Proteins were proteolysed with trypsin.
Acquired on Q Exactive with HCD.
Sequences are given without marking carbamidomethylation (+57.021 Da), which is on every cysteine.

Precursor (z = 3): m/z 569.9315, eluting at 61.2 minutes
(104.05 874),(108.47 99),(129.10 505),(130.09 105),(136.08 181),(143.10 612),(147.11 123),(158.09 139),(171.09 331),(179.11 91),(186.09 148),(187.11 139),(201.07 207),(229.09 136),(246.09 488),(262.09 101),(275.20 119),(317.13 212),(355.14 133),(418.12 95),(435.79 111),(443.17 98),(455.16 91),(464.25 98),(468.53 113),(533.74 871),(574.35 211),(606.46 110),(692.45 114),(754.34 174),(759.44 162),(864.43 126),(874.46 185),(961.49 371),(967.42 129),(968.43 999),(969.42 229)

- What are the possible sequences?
  1. MNAMNNASDNAADLKK | 0.99

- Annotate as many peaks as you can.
  y1 (147.11) | y2 (275.20) | y5 (574.35) | y7 (759.44) | y8 (874.46) | y9 (961.49) | b2 (246.09) | b3 (317.13) | y1-H2O (129.10) | y1-NH3 (130.09) | immonium M (104.05)

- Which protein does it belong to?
  F-ATPase gamma subunit (LOC112281398, A0A2K1KM32), residues 334 to 349 (shared; other genes: 1).

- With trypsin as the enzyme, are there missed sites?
  1 left uncut: after K15.

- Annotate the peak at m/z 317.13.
  The ion observed at m/z 317.13 is b3. It represents the first 3 residues (MNA), charge 1+.